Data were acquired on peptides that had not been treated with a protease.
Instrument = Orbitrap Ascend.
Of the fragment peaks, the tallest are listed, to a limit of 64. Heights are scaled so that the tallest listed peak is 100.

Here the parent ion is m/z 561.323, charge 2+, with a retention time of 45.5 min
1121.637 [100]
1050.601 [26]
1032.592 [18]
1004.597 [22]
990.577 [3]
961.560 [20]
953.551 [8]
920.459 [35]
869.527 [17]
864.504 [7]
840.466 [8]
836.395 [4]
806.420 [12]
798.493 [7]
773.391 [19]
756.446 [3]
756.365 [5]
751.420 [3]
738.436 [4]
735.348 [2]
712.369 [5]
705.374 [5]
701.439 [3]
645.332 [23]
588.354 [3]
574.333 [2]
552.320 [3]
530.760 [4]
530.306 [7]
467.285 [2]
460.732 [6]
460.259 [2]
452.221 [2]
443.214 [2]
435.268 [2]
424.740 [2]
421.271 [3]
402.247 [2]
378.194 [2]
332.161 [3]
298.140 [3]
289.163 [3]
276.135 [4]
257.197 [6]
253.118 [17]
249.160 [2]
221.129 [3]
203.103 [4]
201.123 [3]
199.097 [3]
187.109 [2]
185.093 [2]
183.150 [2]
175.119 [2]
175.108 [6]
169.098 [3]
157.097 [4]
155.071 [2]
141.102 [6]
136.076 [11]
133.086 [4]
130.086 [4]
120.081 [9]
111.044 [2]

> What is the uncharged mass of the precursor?
1120.631 Da, the result of (m/z minus 1.00728) times 2.

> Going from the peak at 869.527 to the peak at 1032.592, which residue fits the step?
Between the peaks lies a gap of 163.065, matching tyrosine (Y), for which the residue mass is 163.063.

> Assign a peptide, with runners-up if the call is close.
{"APLKSKMIYA": "very strong"}

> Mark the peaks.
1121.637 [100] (p)
1050.601 [26] (y9)
1032.592 [18] (b9)
1004.597 [22] (a9)
990.577 [3] (?)
961.560 [20] (?)
953.551 [8] (y8)
920.459 [35] (?)
869.527 [17] (b8)
864.504 [7] (?)
840.466 [8] (y7)
836.395 [4] (?)
806.420 [12] (?)
798.493 [7] (?)
773.391 [19] (?)
756.446 [3] (b7)
756.365 [5] (?)
751.420 [3] (?)
738.436 [4] (b7-H2O)
735.348 [2] (?)
712.369 [5] (y6)
705.374 [5] (?)
701.439 [3] (?)
645.332 [23] (?)
588.354 [3] (?)
574.333 [2] (?)
552.320 [3] (p-H2O^2)
530.760 [4] (?)
530.306 [7] (?)
467.285 [2] (?)
460.732 [6] (?)
460.259 [2] (internal SKMI)
452.221 [2] (?)
443.214 [2] (?)
435.268 [2] (b8^2)
424.740 [2] (?)
421.271 [3] (?)
402.247 [2] (?)
378.194 [2] (?)
332.161 [3] (?)
298.140 [3] (?)
289.163 [3] (?)
276.135 [4] (?)
257.197 [6] (?)
253.118 [17] (y2)
249.160 [2] (b5^2)
221.129 [3] (?)
203.103 [4] (?)
201.123 [3] (?)
199.097 [3] (?)
187.109 [2] (?)
185.093 [2] (?)
183.150 [2] (?)
175.119 [2] (?)
175.108 [6] (?)
169.098 [3] (b2)
157.097 [4] (?)
155.071 [2] (?)
141.102 [6] (a2)
136.076 [11] (immonium Y)
133.086 [4] (?)
130.086 [4] (?)
120.081 [9] (?)
111.044 [2] (?)

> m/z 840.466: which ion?
You are looking at y7 at m/z 840.466, which corresponds to the last 7 residues (KSKMIYA), charge 1+.

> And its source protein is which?
Cofilin-1 (CFL1, P23528), residues 109 to 118; the same sequence is also encoded elsewhere (other genes: 2).

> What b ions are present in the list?
b2, b5, b7, b8 and b9.